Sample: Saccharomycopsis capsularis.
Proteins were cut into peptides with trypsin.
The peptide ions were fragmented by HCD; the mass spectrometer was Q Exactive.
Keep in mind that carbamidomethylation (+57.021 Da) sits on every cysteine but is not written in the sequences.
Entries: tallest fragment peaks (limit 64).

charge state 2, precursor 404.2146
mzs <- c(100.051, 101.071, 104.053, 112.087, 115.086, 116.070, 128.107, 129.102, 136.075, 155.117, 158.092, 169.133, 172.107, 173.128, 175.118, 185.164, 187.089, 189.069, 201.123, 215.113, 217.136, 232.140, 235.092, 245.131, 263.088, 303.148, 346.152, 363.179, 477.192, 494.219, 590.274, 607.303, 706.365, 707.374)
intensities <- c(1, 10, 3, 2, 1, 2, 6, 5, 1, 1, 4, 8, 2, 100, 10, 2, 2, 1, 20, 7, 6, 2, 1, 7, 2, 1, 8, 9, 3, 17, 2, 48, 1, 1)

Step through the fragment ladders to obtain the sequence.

The precursor's neutral mass is 806.415 Da, given m/z 404.2146 and charge 2+.

Here is the y series, read from the C-terminus and starting from water plus a proton (19.018):
y1 175.118: +156.100 = R
y2 232.140: +57.022 = G
y3 363.179: +131.039 = M
y4 494.219: +131.040 = M
y5 607.303: +113.084 = L/I
y6 706.365: +99.062 = V
Subtract the last y ion from the whole peptide (MH+): 101.06 = T

The matched peptide reads TVLMMGR and has a calculated mass of 806.414 Da. Telling L from I takes more than these masses.

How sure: 99%
Identified fragments: 104.053 [immonium M] | 112.087 [immonium R-NH3] | 158.092 [y1-NH3] | 173.128 [a2] | 175.118 [y1] | 189.069 [internal MG] | 201.123 [b2] | 215.113 [y2-NH3] | 217.136 [internal LM-CO] | 232.140 [y2] | 235.092 [internal MM-CO] | 245.131 [internal LM] | 263.088 [internal MM] | 346.152 [y3-NH3] | 363.179 [y3] | 477.192 [y4-NH3] | 494.219 [y4] | 590.274 [y5-NH3] | 607.303 [y5] | 706.365 [y6]